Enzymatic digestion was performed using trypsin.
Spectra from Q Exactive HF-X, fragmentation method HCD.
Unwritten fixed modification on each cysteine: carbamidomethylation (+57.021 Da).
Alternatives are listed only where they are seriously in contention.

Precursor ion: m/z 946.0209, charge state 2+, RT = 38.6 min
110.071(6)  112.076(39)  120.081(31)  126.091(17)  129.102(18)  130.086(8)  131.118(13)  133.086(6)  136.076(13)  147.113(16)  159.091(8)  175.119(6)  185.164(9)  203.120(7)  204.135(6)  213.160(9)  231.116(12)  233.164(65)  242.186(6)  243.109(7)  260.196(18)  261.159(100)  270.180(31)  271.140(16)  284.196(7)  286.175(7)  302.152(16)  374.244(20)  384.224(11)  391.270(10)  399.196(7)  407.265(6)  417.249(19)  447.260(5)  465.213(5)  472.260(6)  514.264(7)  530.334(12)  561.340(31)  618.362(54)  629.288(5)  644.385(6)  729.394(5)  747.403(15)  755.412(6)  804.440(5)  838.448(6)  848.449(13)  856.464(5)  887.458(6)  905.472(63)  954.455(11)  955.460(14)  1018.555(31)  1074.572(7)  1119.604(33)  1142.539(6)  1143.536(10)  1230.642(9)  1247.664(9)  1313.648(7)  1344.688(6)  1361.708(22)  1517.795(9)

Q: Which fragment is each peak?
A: b2 (261.159); a2 (233.164); y9 (905.472); y6 (618.362); y11 (1119.604); y5 (561.340); y10 (1018.555); internal LK(fo) (270.180); immonium F (120.081); y13 (1361.708); b3 (374.244); internal FLK(fo) (417.249); y2 (260.196); y1-H2O (129.102); internal K(fo)N (271.140); y1 (147.113); internal PGF (302.152); y7 (747.403); y8 (848.449); b4 (530.334); internal LK(fo)N (384.224); y12 (1247.664); y12-NH3 (1230.642); y14 (1517.795); y1-NH3 (130.086); internal NQ (243.109); internal K(fo)NQ (399.196); y3 (407.265); y9-H2O (887.458); y13-NH3 (1344.688); y2-H2O (242.186); b6-NH3 (755.412); y7-H2O (729.394); b7-NH3 (856.464); y4-NH3 (447.260)

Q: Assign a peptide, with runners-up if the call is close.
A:
- LFLK(fo)NQTLGTEGPGFLK - fairly confident, 90%

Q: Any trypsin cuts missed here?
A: The peptide contains none.

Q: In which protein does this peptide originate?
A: Penicillin acylase (SCO3184, Q8CJX4), residues 821 to 837.

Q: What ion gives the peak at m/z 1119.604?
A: The peak at m/z 1119.604 belongs to y11, i.e. the last 11 residues (TLGTEGPGFLK), charge 1+.

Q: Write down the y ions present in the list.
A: y1, y2, y3, y5, y6, y7, y8, y9, y10, y11, y12, y13 and y14.